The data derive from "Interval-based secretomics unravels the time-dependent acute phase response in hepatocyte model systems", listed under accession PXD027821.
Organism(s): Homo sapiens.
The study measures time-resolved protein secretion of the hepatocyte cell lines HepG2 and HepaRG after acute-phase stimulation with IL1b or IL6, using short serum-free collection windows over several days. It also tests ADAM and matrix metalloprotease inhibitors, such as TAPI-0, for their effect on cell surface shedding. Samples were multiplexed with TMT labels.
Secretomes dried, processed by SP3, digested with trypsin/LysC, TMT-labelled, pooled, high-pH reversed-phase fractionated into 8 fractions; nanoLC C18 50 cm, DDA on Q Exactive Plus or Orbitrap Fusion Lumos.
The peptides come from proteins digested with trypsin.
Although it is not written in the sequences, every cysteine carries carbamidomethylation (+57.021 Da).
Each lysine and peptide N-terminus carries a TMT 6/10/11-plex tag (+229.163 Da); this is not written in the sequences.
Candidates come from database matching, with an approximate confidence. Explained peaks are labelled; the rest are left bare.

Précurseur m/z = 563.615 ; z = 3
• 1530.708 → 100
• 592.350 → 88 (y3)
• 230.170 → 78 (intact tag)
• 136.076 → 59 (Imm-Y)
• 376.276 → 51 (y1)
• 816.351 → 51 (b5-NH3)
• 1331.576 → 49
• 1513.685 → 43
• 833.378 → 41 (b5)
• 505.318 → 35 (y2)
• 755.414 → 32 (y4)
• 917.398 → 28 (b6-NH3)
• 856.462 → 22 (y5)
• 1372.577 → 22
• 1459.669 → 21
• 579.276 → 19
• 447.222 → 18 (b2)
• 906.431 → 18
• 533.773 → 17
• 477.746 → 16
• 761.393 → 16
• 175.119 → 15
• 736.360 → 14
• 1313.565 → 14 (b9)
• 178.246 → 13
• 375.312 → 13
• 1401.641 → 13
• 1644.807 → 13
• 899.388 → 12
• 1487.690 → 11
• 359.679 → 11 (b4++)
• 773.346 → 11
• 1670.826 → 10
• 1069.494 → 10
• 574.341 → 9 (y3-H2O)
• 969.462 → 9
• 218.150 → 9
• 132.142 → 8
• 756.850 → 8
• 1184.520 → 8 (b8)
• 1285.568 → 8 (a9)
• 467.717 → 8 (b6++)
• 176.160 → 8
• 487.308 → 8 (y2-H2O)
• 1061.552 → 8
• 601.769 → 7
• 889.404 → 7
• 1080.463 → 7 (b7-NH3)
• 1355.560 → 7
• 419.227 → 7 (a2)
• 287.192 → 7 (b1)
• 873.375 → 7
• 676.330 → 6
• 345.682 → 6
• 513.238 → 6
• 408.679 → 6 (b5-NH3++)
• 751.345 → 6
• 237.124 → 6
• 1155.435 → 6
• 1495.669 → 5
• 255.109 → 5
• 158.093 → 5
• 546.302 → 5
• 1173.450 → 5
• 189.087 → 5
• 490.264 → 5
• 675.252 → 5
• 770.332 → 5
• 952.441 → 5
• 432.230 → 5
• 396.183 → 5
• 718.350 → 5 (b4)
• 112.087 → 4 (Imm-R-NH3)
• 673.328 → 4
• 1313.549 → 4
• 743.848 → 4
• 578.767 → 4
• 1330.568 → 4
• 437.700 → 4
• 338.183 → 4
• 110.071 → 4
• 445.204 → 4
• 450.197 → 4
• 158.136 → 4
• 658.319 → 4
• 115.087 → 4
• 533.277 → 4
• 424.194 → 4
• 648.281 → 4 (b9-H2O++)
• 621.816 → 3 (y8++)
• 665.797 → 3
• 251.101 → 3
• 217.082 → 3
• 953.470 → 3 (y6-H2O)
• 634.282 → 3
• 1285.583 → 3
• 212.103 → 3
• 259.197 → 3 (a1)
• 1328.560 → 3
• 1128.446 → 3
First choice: GCDRDTYSEK
Match confidence: confident, 99%
Chemical formula: C64[13C]8H115N17[15N]2O25S
Calculated mass: 1687.8241 Da
Matched intensity: 46%
Precursor neutral mass: 1687.823 Da